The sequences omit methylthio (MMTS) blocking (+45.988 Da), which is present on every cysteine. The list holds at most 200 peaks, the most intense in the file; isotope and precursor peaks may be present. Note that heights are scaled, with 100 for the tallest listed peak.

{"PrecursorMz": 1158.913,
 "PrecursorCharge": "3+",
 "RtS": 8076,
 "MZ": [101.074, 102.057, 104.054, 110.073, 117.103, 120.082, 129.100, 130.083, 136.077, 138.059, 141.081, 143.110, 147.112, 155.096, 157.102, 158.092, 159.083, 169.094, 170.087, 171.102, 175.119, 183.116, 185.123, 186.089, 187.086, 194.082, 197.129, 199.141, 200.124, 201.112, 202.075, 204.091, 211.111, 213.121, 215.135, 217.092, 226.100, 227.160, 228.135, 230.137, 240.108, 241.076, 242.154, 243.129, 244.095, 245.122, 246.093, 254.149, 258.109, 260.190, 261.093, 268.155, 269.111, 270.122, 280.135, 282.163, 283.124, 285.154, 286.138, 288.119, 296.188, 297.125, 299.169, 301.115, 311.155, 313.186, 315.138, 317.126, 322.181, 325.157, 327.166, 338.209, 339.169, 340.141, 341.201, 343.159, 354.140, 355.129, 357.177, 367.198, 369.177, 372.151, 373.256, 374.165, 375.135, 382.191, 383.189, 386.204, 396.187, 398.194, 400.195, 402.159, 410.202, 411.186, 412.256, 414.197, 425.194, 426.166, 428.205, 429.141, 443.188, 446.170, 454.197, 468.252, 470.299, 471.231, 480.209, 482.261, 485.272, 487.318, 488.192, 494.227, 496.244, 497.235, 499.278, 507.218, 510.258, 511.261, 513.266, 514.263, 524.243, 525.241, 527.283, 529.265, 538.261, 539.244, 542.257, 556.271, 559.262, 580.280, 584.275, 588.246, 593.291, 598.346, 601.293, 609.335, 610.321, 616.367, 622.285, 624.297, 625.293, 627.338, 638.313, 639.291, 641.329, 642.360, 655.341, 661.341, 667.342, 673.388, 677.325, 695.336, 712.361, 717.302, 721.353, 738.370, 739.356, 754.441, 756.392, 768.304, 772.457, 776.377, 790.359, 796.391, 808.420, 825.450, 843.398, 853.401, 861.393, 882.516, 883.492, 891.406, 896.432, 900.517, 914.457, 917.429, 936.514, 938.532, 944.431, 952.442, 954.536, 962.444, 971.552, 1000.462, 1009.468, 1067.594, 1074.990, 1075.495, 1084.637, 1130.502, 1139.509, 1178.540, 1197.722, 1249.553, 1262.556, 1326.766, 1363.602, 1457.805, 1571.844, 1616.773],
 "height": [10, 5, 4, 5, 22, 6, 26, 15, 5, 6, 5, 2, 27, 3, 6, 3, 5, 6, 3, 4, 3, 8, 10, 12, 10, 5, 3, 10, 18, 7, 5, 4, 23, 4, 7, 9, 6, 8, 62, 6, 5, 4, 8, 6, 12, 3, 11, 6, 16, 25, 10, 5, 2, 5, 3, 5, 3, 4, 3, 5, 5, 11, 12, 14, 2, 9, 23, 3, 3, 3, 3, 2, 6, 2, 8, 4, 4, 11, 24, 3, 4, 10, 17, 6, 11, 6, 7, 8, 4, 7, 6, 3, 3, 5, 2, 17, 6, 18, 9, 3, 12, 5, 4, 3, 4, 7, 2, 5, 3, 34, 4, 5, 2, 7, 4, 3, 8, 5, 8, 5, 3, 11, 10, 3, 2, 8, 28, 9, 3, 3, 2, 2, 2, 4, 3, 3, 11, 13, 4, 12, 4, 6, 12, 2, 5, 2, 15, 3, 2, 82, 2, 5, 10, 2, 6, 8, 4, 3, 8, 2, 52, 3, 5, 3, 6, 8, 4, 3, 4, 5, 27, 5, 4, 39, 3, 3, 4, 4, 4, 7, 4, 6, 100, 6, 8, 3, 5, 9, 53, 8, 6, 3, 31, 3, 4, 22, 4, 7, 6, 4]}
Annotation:
- y1 +K, 147.112
- y5, 616.367
- y6 +G, 673.388
- y7 +V, 772.457
- y8 +Q, 900.517
- y9 +A, 971.552
- y10 +L, 1084.637
- y11 +L, 1197.722
- y12 +E, 1326.766
- y13 +M, 1457.805
- y14 +N, 1571.844
- b2 +VQ, 228.135
- b3 +E, 357.177
- b5 +NA, 542.257
- b6 +L, 655.341
- b7 +T, 756.392
- b9 +GT, 914.457
- b16, 1616.773
- b19++ +SEA, 952.442
- b20++ +N, 1009.468
- b21++ +M, 1074.990
- b22++ +E, 1139.509
- y4-NH3, 470.299
- y7-H2O, 754.441
- y8-NH3, 883.492
- b3-H2O, 339.169
- b4-NH3, 454.197
- b5-H2O, 524.243
- b6-NH3, 638.313
- b7-NH3, 739.356
- b8-NH3, 796.391
- b17-H2O++, 843.398
- b20-H2O++, 1000.462
- b22-H2O++, 1130.502
- a5, 514.263
- int(NA-CO), 158.092
- int(NA), 186.089
- int(EN), 244.095
- int(NM), 246.093
- int(QE), 258.109
- int(ME), 261.093
- int(QVG), 285.154
- int(VGE), 286.138
- int(ASE), 288.119
- int(NAL), 299.169
- int(GEN), 301.115
- int(LAQ), 313.186
- int(ANM), 317.126
- int(QEN-H2O), 354.140
- int(QEN), 372.151
- int(NME), 375.135
- int(LAQV), 412.256
- int(QVGE), 414.197
- int(QENA), 443.188
- int(EANM), 446.170
- Imm-M, 104.054
- b21++ M+1, 1075.495
Sequence: VQENALTGTTTKADDASEANMELLAQVGENLLK, probability 0.99
Modifications: none | Formula: C145H244N40O56S | Calculated monoisotopic mass: 3473.7196 Da | Matched intensity: 50% | Bond coverage: 18 of 32 | Order not fixed by the main ion series: V1-Q2, N4-A5, G8-T9, T10-A16, S17-A19, E29-L32

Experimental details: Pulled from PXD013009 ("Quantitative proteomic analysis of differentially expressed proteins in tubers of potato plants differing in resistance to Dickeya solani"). The analysed material came from Solanum tuberosum. Sample conditions: material: tuber tissue. Cleavage enzyme: trypsin. Measured on Q Exactive.